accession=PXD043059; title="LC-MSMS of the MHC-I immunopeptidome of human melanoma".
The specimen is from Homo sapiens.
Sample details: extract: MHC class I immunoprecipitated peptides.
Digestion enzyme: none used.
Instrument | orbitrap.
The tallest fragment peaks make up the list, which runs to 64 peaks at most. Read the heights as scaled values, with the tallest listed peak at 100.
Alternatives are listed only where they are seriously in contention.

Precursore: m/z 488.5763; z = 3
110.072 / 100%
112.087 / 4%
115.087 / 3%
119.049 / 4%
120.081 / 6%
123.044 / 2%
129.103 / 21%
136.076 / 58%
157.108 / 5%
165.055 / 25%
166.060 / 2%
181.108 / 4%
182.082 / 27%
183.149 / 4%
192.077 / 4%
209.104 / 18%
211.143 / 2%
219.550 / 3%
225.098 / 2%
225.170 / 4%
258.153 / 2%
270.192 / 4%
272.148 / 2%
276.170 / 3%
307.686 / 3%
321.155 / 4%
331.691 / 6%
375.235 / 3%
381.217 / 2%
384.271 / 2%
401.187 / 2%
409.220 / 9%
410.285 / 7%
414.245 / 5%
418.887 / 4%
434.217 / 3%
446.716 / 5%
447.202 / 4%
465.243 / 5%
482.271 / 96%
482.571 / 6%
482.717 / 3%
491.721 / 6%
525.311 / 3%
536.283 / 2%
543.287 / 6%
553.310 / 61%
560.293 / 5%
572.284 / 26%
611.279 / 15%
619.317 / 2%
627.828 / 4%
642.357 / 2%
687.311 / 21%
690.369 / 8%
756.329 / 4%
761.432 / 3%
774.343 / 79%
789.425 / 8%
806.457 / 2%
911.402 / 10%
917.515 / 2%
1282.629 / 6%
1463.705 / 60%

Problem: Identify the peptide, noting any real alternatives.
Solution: RLPDAHSDYARY
Confidence in the match: very high, 99%

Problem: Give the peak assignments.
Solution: y_1+ = 182.082; y_3+ = 409.220; y_4+ = 572.284; y_5+ = 687.311; y_6+ = 774.343; y_7+ = 911.402; y_8++ = 491.721; b_2+ = 270.192; b_4+ = 482.271; b_5+ = 553.310; b_6+ = 690.369; b_8++ = 446.716; b_11+ = 1282.629; y_2-NH3+ = 321.155; y_6-H2O+ = 756.329; y_7-H2O++ = 447.202; y_8-H2O++ = 482.717; b_4-NH3+ = 465.243; b_5-NH3+ = 536.283; a_5+ = 525.311; precursor-H2O+++ = 482.571; precursor+ = 1463.705; internal AH-CO = 181.108; internal LP-CO = 183.149; internal AH = 209.104; internal LP = 211.143; internal HS = 225.098; imm. H = 110.072; imm. R-NH3 = 112.087; imm. Y = 136.076

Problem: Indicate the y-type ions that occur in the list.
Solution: y1, y3, y4, y5, y6, y7 and y8.

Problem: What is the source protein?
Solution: RNA-binding protein 14 (RBM14, Q96PK6), residues 637 to 648.

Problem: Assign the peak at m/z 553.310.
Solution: m/z 553.310 is labelled b_5+, which refers to the first 5 residues (RLPDA), charge 1+.